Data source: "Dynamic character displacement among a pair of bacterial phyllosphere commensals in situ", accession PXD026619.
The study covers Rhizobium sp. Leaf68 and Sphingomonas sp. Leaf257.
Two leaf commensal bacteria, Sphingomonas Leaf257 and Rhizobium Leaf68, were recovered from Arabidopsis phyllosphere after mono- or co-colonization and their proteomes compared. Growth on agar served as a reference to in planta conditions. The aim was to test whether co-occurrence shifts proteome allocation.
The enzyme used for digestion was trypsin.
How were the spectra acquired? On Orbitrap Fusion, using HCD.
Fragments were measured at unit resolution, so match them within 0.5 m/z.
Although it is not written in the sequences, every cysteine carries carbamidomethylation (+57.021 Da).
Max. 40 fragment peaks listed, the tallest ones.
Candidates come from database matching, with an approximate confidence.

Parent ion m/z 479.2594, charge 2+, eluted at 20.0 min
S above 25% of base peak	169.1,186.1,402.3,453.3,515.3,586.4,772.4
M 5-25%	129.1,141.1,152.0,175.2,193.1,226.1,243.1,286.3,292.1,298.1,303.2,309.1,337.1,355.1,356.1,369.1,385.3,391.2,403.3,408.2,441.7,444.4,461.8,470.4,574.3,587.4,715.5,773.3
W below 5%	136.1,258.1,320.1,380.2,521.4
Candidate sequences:
1. GQGEALVQR (0.99)
PTMs: none
Molecular formula: C39H68N14O14
Calculated mass: 956.5039 Da
Precursor mass error: +0.3 ppm
Bonds covered: 7 of 8
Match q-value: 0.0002
Observed mass: 956.504 Da
Annotated peaks: 169.1: b2-NH3+, 175.2: y1+, 186.1: b2+, 226.1: b3-NH3+, 243.1: b3+, 258.1: y4++, 286.3: y2-NH3+, 303.2: y2+, 355.1: b4-NH3+, 385.3: y3-NH3+, 402.3: y3+, 403.3: y3+ isotope, 470.4: precursor-H2O++, 515.3: y4+, 586.4: y5+, 587.4: y5+ isotope, 715.5: y6+, 772.4: y7+, 773.3: y7+ isotope